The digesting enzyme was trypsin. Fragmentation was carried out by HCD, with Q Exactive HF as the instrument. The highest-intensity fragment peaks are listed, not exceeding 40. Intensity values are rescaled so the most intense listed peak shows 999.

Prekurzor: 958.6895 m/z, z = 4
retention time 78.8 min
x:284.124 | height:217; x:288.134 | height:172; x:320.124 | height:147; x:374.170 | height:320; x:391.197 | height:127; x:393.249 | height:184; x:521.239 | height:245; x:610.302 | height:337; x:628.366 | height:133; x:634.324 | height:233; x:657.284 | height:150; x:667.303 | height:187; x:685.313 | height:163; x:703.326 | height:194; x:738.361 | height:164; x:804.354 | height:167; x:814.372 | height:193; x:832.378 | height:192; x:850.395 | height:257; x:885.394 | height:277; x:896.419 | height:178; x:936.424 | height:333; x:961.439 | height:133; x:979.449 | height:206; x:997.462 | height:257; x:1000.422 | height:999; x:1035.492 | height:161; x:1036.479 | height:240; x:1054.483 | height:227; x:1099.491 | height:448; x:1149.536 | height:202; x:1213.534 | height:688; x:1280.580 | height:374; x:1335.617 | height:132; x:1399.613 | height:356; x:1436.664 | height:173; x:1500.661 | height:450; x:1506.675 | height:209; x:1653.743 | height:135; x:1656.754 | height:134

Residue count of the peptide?
The peptide is 34 residues long.

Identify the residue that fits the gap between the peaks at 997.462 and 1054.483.
The two peaks differ by 57.021; this matches glycine (G), residue mass 57.021.

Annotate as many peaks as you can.
y3 +FVK 393.25
y5 +GC[Carbamidomethyl] 610.30
y6 +Q 738.36
y7 +M[Oxidation] 885.39
y8 +D 1000.42
y9 +V 1099.49
y10 +N 1213.53
y11 +W 1399.61
y12 +T 1500.66
y14 +GV 1656.75
b8 703.33
b9 +F 850.40
b10 +F 997.46
b11 +G 1054.48
b13 +PE 1280.58
b15 +PE 1506.68
b16 +F 1653.74
y8-64 936.42
y9-64 1035.49
y10-64 1149.54
y11-64 1335.62
y12-64 1436.66
b8-18 685.31
b9-18 832.38
b10-18 979.45
b11-18 1036.48
internal GPE 284.12
internal TW 288.13
internal FDG 320.12
internal PEF 374.17
internal PEFF 521.24
internal PEFFI 634.32

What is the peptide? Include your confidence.
STGLGDTAFFGPEPEFFIFDGVTWNVDM[Oxidation]QGC[Carbamidomethyl]FVK (confidence 99%)

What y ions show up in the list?
y3, y5, y6, y7, y8, y9, y10, y11, y12 and y14.

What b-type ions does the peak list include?
b8, b9, b10, b11, b13, b15 and b16.

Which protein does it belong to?
Glutamine synthetase (glnA1, Q0K990), residues 120 to 153.